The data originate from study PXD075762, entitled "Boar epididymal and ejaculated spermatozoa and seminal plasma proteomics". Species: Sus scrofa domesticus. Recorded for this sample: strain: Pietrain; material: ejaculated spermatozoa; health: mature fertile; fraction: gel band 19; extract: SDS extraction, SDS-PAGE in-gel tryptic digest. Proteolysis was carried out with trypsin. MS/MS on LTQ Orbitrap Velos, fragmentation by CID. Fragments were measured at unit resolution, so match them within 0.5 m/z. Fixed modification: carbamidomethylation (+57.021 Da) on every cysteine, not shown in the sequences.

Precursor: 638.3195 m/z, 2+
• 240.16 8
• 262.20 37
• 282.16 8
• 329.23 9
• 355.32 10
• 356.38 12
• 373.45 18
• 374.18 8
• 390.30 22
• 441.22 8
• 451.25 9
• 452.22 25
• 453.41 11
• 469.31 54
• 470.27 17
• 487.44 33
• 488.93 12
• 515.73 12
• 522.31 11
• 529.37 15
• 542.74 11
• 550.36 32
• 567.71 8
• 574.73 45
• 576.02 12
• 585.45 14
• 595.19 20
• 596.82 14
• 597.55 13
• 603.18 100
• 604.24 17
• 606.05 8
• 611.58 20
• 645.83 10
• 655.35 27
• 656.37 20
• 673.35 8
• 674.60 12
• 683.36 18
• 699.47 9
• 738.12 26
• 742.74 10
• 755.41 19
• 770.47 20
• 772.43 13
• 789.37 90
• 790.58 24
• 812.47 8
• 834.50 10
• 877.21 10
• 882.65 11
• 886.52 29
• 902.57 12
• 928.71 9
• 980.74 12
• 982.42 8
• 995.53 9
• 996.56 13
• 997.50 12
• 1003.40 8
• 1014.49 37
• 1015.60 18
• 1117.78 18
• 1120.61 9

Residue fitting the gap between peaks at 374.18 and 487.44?
The gap is 113.26, which matches leucine or isoleucine (L/I), residue mass 113.08.

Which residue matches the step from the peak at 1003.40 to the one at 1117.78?
Here the gap is 114.38, a match for asparagine (N) with its residue mass of 114.04.

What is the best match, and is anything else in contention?
* SANTLWNVQKD, probability 99%

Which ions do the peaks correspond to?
{"y2": 262.20, "b4": 374.18, "y3": 390.30, "b5-H2O": 469.31, "b5": 487.44, "y9-H2O^2+": 550.36, "y5": 603.18, "y5 13C": 604.24, "b6-H2O": 655.35, "b6": 673.35, "b7-NH3": 770.47, "y6-NH3": 772.43, "y6": 789.37, "b8": 886.52, "y7": 902.57, "b9-H2O": 996.56, "y8": 1003.40, "b9": 1014.49, "b9 13C": 1015.60, "y9": 1117.78}